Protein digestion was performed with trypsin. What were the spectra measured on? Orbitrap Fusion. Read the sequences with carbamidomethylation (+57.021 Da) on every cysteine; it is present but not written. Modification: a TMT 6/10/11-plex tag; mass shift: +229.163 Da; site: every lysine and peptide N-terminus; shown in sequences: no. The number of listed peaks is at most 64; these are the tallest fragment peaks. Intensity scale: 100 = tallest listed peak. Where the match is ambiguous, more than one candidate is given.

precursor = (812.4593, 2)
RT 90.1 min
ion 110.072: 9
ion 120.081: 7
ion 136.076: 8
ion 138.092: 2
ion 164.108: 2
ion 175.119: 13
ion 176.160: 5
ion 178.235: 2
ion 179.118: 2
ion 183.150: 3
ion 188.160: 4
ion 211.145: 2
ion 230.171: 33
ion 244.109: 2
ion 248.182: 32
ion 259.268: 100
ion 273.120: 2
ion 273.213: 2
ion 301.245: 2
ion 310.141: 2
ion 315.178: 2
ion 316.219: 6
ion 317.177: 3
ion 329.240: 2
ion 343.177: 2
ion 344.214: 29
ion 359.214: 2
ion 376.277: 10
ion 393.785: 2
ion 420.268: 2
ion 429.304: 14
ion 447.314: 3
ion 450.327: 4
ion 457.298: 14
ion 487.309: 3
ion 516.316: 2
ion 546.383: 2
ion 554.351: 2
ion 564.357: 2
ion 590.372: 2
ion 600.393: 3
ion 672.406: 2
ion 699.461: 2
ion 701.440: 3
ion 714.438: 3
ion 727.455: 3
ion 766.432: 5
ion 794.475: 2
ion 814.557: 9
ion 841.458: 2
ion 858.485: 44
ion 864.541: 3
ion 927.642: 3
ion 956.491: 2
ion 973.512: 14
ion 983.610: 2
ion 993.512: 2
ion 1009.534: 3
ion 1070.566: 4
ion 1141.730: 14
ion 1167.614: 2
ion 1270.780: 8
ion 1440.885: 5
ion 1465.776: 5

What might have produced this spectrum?
NLPPN(+0.98)WGVLLDR, firm, 99%

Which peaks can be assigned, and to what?
y1 (175.119), y4 (516.316), y6 (672.406), y7 (858.485), y8 (973.512), y9 (1070.566), y10 (1167.614), b1 (344.214), b2 (457.298), b3 (554.351), b5 (766.432), b7 (1009.534), y2-NH3 (273.120), y7-NH3 (841.458), y8-NH3 (956.491), a1 (316.219), a2 (429.304), PPN(+0.98) internal (310.141), WGV internal (343.177), cleaved tag (230.171)

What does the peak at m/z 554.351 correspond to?
m/z 554.351 is due to b3, that is, the first 3 residues (NLP), charge 1+.